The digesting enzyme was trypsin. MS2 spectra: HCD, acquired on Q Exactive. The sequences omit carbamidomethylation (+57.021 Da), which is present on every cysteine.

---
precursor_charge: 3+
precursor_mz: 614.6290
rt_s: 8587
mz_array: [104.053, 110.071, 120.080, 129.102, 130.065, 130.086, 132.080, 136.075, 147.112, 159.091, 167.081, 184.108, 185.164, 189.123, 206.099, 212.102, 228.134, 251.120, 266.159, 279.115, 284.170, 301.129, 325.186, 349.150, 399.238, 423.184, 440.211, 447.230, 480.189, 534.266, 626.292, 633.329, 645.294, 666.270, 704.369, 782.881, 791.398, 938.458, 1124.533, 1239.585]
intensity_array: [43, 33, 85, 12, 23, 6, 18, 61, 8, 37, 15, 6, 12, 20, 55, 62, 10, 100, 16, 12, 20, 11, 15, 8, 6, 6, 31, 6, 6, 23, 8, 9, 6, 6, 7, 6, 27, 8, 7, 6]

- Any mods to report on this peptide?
  No reportable modification.

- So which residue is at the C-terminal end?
  K (lysine).

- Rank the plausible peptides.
  #1 MFPNLDWFSAVSYHK (prob. 0.99)

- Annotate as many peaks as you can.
  m/z 104.05: imm. M
m/z 110.07: imm. H
m/z 120.08: imm. F
m/z 129.10: y1-H2O
m/z 130.09: y1-NH3
m/z 136.08: imm. Y
m/z 147.11: y1
m/z 159.09: imm. W
m/z 184.11: int(PN-CO)
m/z 212.10: int(PN)
m/z 228.13: int(NL)
m/z 251.12: a2
m/z 266.16: y2-H2O
m/z 279.12: b2
m/z 284.17: y2
m/z 301.13: int(YH)
m/z 325.19: int(PNL)
m/z 440.21: int(PNLD)
m/z 447.23: y3
m/z 534.27: y4
m/z 626.29: int(PNLDW)
m/z 633.33: y5
m/z 704.37: y6
m/z 791.40: y7
m/z 938.46: y8
m/z 1124.53: y9
m/z 1239.59: y10

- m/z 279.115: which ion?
  The ion b2 gives the peak at m/z 279.115; it corresponds to the first 2 residues (MF), charge 1+.

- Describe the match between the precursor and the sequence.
  The mass error is +2.4 ppm, as the calculated m/z is 614.6275.

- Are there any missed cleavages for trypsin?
  No missed cleavages.

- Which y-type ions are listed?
  y1, y2, y3, y4, y5, y6, y7, y8, y9 and y10.